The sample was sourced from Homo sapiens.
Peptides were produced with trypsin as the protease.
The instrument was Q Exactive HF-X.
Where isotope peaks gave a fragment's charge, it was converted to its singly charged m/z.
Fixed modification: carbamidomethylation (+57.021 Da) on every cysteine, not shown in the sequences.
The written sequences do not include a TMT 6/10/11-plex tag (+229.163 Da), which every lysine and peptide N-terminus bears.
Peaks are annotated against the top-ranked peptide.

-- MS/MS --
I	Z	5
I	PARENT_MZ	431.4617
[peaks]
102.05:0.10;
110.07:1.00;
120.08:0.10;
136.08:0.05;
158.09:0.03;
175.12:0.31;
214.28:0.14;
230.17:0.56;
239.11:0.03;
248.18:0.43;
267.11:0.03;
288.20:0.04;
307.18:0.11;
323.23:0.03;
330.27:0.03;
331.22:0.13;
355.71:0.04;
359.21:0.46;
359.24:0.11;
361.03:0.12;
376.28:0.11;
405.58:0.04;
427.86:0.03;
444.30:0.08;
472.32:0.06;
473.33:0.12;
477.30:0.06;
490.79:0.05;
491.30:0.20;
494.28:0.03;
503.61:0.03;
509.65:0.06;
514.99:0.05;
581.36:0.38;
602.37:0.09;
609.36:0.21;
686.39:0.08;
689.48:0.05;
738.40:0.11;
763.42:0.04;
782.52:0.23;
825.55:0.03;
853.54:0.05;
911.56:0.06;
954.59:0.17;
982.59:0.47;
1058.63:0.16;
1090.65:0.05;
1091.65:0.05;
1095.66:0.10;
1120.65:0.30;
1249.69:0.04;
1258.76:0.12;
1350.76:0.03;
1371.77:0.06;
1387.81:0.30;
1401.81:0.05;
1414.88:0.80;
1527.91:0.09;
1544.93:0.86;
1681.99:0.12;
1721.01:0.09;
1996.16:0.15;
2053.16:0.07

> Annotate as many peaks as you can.
175.12 y1
323.23 y3 2+
782.52 y4
911.56 y5
1058.63 y6
1544.93 y8
1681.99 y9
359.21 b1
609.36 b3
738.40 b4
1095.66 b5
1371.77 b7
686.39 b7 2+
503.61 b8 3+
158.09 y1-NH3
1527.91 y8-NH3
331.22 a1
444.30 a2
581.36 a3
427.86 p-H2O 5+
239.11 int HE-CO
267.11 int HE
763.42 int EKFE
102.05 imm(E)
110.07 imm(H)
120.08 imm(F)
230.17 tag ion

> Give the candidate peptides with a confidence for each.
ELHEKFEHLKR
Match confidence: 0.99

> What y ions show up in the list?
y1, y3, y4, y5, y6, y8 and y9.

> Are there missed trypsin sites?
Cleavage did not occur after K5 and K10; the total is 2.

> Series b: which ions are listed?
b1, b3, b4, b5, b7 and b8.